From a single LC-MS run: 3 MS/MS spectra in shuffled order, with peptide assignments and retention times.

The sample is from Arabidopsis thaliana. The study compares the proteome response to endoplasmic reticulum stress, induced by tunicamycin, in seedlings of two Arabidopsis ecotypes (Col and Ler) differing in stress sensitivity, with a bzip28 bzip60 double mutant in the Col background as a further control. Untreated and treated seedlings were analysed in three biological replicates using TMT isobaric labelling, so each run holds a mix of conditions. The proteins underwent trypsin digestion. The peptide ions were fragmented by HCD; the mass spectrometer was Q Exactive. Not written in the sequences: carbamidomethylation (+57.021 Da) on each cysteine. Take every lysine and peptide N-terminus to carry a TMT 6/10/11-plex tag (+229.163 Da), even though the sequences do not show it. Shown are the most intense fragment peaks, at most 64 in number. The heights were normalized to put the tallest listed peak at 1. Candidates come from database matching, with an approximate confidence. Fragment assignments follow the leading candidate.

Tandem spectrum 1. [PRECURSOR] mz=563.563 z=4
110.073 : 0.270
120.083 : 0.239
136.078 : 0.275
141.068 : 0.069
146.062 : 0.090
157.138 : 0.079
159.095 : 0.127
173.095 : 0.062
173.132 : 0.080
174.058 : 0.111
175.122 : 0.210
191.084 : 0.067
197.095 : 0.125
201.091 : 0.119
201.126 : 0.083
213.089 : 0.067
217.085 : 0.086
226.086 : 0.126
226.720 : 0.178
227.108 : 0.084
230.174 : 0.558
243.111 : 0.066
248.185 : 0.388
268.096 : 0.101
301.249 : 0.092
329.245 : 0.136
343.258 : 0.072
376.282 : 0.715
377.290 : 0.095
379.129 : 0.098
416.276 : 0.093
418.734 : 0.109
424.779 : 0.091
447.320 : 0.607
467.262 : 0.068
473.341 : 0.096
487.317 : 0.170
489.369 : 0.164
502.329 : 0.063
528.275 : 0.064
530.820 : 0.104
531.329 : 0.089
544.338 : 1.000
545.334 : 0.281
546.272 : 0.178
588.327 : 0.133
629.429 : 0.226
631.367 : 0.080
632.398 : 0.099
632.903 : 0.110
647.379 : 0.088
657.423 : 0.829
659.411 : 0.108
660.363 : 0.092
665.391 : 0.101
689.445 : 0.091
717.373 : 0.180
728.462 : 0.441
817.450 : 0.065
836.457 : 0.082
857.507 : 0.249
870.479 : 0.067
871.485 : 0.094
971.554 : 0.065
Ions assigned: 376.282 = y1 +K, 447.320 = y2 +A, 665.391 = y3 +W(+31.99), 329.245 = b1 +V, 416.276 = b2 +S, 487.317 = b3 +A, 544.338 = b4 +G, 657.423 = b5 +L, 728.462 = b6 +A, 857.507 = b7 +E, 971.554 = b8 +N, 647.379 = y3-H2O, 301.249 = a1, 629.429 = a5, 159.095 = W immonium, 230.174 = cleaved tag, 377.290 = y1 M+1, 545.334 = b4 M+1
Assignment: VSAGLAENQSLSEAW(+31.99)AK - strong, 90%
Eluted at 31.5 min

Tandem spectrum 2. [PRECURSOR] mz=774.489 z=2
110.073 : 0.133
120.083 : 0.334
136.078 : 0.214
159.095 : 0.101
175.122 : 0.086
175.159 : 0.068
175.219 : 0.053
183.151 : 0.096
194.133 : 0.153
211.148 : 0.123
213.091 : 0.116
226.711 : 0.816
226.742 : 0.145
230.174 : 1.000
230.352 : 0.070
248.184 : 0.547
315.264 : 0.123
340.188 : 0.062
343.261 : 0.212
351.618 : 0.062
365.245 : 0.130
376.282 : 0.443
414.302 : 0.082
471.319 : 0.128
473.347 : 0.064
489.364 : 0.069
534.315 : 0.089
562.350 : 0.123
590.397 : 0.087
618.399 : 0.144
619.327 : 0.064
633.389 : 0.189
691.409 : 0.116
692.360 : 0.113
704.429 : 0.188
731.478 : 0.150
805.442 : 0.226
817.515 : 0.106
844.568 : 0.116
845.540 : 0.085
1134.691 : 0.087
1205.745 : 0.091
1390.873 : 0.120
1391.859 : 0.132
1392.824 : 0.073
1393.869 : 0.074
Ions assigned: 376.282 = y1 +K, 562.350 = y3 +GE, 633.389 = y4 +A, 704.429 = y5 +A, 817.515 = y6 +L, 1134.691 = y9 +GFL, 1205.745 = y10 +A, 343.261 = b1 +L, 414.302 = b2 +A, 471.319 = b3 +G, 618.399 = b4 +F, 731.478 = b5 +L, 844.568 = b6 +L, 315.264 = a1, 590.397 = a4, 120.083 = F immonium, 230.174 = cleaved tag
Assignment: LAGFLLAAGEK - very strong, 99%
Eluted at 43.2 min

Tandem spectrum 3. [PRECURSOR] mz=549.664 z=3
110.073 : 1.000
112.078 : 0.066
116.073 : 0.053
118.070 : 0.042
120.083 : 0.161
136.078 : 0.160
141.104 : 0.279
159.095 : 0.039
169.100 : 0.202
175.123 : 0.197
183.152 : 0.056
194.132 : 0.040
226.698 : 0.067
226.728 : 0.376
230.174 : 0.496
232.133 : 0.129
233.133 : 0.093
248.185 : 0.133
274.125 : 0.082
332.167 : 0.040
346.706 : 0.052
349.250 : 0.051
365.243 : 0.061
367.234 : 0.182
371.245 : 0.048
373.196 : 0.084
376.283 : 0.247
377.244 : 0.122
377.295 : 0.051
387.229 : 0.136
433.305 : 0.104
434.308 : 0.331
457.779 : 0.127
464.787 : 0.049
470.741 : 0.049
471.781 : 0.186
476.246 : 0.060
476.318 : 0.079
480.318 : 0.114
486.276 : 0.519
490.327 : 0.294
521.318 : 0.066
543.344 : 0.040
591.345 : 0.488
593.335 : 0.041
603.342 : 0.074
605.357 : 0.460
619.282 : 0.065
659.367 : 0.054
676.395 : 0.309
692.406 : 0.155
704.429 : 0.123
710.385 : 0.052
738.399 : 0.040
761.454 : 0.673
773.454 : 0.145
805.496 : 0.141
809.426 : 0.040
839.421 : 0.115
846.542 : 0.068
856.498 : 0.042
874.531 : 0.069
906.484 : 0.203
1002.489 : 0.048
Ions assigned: 376.283 = y1 +K, 490.327 = y2 +N, 605.357 = y3 +N(+0.98), 676.395 = y4 +A, 773.454 = y5 +P, 387.229 = y5²⁺, 377.244 = b1 +F, 476.318 = b2 +V, 591.345 = b3 +D, 704.429 = b4 +I, 761.454 = b5 +G, 874.531 = b6 +I, 659.367 = y4-NH3, 349.250 = a1, 846.542 = a6, 120.083 = F immonium, 230.174 = cleaved tag
Assignment: FVDIGIPAN(+0.98)NK - strong, 90% / FVDIGIPANN(+0.98)K - very weak, 5%
Eluted at 35.8 min